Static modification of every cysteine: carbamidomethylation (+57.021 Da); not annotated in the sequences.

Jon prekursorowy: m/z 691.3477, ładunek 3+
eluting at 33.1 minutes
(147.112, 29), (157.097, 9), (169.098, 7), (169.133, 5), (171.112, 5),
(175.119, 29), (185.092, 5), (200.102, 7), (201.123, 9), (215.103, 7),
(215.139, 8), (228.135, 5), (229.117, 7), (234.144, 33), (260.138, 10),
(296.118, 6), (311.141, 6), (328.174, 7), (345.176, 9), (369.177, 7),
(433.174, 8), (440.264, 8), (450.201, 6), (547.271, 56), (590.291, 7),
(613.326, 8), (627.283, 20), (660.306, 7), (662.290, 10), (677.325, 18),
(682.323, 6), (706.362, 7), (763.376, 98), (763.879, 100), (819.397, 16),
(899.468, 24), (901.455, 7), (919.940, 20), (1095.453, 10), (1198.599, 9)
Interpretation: NGRPIFVDSNRPGDPSESK (90%)
Modified residues: none
Elemental formula: C87H138N28O31
Calculated monoisotopic mass: 2071.0083 Da
Matched intensity: 61%
Bond coverage: 5 of 18
Peak annotations: 147.112: y1, 234.144: y2, 547.271: y5, 328.174: b3, 899.468: b8, 763.376: b14++, 919.940: b17++, 345.176: y3-H2O, 311.141: b3-NH3, 157.097: int PS-CO, 185.092: int PS, 215.103: int VD, 763.879: b14++ isotope

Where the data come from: Protein cleavage by trypsin. The spectra were recorded on Q Exactive.